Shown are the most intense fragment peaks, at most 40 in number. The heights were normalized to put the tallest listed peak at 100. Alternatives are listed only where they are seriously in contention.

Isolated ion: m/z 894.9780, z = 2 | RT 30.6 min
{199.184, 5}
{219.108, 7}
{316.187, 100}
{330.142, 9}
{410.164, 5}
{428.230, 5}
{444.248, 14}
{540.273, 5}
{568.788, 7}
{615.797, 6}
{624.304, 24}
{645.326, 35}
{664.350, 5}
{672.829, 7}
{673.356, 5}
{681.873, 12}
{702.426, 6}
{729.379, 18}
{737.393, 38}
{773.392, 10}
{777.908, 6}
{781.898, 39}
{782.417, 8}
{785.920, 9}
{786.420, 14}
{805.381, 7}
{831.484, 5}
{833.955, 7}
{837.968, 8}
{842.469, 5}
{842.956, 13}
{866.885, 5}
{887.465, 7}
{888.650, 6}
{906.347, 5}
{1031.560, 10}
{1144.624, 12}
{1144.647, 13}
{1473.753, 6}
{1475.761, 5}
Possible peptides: {"LLPQIHEAEISNQPLS": "almost certain"}
Mass error: -0.2 ppm; Intensity explained: 68%; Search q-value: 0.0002; Protein: CUB and zona pellucida-like domain-containing protein 1 (Cuzd1, P70412); Residues the ladder does not order: P3-H6, S11-N12
Peak annotations:
a_2: 199.184
y_3: 316.187
internal SNQ: 330.142
y_4: 444.248
y_5-H2O: 540.273
y_6: 645.326
b_12-H2O(2+): 664.350
b_12(2+): 673.356
b_6: 702.426
b_13(2+): 737.393
y_14-NH3(2+): 773.392
y_14(2+): 781.898
b_14(2+): 785.920
b_14(2+) iso1: 786.420
b_7: 831.484
b_15-NH3(2+): 833.955
b_15(2+): 842.469
y_8: 887.465
b_9: 1031.560
b_10: 1144.647
b_13: 1473.753

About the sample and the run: The analysed material came from Mus musculus. Conditions of this sample: material: pancreas; extract: endogenous peptide extract. These are peptides measured without any protease digest. Measurements were performed with timsTOF HT as the instrument.